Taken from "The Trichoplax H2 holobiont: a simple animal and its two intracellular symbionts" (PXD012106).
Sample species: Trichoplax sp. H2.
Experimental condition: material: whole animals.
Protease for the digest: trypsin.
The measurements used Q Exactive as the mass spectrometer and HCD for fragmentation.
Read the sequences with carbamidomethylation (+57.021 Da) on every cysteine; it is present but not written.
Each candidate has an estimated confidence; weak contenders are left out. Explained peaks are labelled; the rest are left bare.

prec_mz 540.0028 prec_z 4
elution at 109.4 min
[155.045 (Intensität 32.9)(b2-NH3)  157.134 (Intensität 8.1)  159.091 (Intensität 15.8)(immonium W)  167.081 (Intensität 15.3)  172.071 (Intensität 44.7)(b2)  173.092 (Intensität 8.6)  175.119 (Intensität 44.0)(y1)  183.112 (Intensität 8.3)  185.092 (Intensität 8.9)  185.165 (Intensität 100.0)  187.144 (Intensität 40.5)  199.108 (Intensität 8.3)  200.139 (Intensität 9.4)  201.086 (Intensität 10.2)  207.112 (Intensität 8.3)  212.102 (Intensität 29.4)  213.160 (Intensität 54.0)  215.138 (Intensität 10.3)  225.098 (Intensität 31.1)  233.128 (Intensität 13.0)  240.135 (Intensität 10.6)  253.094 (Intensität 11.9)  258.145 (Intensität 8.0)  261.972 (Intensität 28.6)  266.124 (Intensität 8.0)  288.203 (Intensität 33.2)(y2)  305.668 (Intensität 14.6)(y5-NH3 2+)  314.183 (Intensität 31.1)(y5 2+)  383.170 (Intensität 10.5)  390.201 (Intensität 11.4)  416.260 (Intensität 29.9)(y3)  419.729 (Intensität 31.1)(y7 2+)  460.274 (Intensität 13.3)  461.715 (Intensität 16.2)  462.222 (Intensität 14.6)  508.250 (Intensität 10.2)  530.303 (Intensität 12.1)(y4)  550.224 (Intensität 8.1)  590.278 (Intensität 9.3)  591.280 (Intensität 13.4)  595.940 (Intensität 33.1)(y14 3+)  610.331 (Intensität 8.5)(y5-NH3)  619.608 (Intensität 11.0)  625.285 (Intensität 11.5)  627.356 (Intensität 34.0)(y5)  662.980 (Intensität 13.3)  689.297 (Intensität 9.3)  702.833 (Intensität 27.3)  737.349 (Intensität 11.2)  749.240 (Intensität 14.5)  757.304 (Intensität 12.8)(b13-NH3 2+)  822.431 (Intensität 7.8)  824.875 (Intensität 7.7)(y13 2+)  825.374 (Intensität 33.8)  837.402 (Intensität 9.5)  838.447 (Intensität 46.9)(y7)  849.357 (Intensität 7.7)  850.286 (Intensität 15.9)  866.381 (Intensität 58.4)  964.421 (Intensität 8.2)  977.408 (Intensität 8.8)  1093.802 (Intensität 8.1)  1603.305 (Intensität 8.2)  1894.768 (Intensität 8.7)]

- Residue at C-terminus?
  R (arginine).

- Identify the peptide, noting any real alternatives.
  1) GNLSHDWDEQHPNPNQLR | very strong, 99%